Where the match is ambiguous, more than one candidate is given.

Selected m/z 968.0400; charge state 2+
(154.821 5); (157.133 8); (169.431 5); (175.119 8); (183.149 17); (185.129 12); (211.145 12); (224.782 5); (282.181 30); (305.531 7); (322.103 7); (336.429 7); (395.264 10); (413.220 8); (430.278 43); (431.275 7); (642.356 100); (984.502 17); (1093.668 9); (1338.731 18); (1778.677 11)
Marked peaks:
| m/z | ion |
|---|---|
| 157.13 | a_2 |
| 175.12 | y_1 |
| 183.15 | internal PL-CO |
| 185.13 | b_2 |
| 211.15 | internal PL |
| 282.18 | internal PLA |
| 395.26 | internal PLAI |
| 413.22 | b_4 |
| 430.28 | y_4 |
| 642.36 | y_6 |
| 984.50 | y_9 |
| 1338.73 | y_12 |
Rank 1: AIMPLAIQLLNDPDVGVR, probability 90%
Elemental formula: C86H147N23O25S
Calculated mass: 1934.0659 Da
Precursor error: -0.2 ppm
Intensity explained: 82%
Protein: Importin subunit beta-4 (MMYC01_200851, A0A175WGT3)
Position in protein: 385-402
Organism: Madurella mycetomatis
Observed mass: 1934.065 Da
Cleavage: one end was not made by the enzyme
Residues whose order the peaks leave open: A1-I2, M3-P4, L5-A6, I7-L9, L10-D12, P13-D14, V15-V17

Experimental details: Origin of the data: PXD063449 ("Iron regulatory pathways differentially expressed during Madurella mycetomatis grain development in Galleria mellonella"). Species sampled: Madurella mycetomatis. Mycelia grown 7 days in iron-deplete medium, ground in liquid nitrogen, SDS lysis, FASP tryptic digest; 250 ng peptides on Dionex RSLCnano with Q Exactive, 2 h 13 min gradient, Top15 DDA; Proteome Discoverer search. Sample details: strain: MM55; material: mycelia; treatment: iron limitation; time: 7 days; medium: iron-deplete yeast nitrogen base with glucose and glutamine, pH 6.5; extract: SDS lysate, FASP tryptic digest. Cleavage enzyme: trypsin. Instrument = Q Exactive; fragmentation = HCD.